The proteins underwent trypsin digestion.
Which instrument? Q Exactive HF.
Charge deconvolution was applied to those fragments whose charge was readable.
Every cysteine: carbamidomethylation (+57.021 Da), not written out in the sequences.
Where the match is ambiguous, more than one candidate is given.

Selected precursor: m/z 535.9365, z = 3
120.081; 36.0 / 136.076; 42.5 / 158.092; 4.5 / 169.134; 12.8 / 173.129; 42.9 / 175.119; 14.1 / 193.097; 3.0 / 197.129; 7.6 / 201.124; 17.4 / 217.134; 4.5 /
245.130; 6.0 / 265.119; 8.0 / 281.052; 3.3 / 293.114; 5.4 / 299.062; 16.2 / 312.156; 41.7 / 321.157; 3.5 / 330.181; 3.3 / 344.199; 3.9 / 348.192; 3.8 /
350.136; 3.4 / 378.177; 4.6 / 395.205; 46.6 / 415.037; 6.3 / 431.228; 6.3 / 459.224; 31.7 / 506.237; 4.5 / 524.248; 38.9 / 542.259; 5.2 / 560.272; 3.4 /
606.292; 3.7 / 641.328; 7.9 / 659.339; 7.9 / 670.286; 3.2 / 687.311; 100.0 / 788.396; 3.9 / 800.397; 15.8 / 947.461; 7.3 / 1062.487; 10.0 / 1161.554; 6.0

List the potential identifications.
  TVFPVDFIYEGYR (0.99)

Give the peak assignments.
imm F 120.081 | imm Y 136.076 | y1-NH3 158.092 | internal PV-CO 169.134 | a2 173.129 | y1 175.119 | internal PV 197.129 | b2 201.124 | internal FP-CO 217.134 | internal FP 245.130 | internal YE-CO 265.119 | internal YE 293.114 | internal PVD 312.156 | y2-NH3 321.157 | b3-H2O 330.181 | internal VFP 344.199 | b3 348.192 | internal YEG 350.136 | y3-NH3 378.177 | y3 395.205 | internal FPVD 459.224 | y4-H2O 506.237 | y4 524.248 | b6-H2O 641.328 | b6 659.339 | y5-NH3 670.286 | y5 687.311 | b7-H2O 788.396 | y6 800.397 | y7 947.461 | y8 1062.487 | y9 1161.554

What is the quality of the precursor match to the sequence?
Calculated m/z 535.9364 implies an error of +0.1 ppm.

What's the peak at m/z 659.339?
m/z 659.339 is due to b6, that is, the first 6 residues (TVFPVD), charge 1+.

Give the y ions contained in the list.
y1, y3, y4, y5, y6, y7, y8 and y9.